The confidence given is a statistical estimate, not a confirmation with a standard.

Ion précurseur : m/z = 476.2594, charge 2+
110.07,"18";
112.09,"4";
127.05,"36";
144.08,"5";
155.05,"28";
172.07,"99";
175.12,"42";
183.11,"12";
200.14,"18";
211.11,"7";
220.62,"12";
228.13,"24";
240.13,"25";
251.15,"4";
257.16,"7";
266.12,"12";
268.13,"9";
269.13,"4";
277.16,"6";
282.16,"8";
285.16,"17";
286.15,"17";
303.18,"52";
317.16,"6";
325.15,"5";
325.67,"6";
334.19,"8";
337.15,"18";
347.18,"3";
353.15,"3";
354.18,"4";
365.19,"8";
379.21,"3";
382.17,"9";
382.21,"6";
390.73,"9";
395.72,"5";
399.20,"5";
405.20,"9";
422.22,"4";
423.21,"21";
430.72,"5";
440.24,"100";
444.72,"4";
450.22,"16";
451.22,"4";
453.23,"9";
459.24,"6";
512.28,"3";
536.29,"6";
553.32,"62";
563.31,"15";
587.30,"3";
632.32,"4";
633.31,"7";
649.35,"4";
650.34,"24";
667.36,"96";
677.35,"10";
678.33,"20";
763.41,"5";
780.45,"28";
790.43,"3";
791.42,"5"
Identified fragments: 440.24 y3; 172.07 b2; 667.36 y5; 553.32 y4; 303.18 y2; 175.12 y1; 780.45 y6; 155.05 b2-NH3; 228.13 int. NL; 650.34 y5-NH3; 423.21 y3-NH3; 110.07 H immonium; 200.14 int. NL-CO; 285.16 b3; 286.15 y2-NH3; 266.12 int. HQ; 390.73 y6(2+); 382.17 b4-NH3; 268.13 b3-NH3; 334.19 y5(2+); 365.19 int. NIH; 257.16 a3; 382.21 y6-NH3(2+); 277.16 y4(2+); 325.67 y5-NH3(2+); 536.29 y4-NH3; 144.08 a2; 399.20 b4; 251.15 int. IH; 112.09 R-NH3 immonium; 379.21 int. IHQ; 512.28 b5
Matches:
* GNLNIHQR, very strong
Elemental formula: C39H66N16O12
Theoretical neutral mass: 950.5046 Da
Matched intensity: 73%
Bond coverage: 6 of 7
Order not shown by the fragments: G1-N2

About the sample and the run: Experimental condition: run type: standard. Method used for fragmentation: HCD. These are synthetic peptides, not a digest.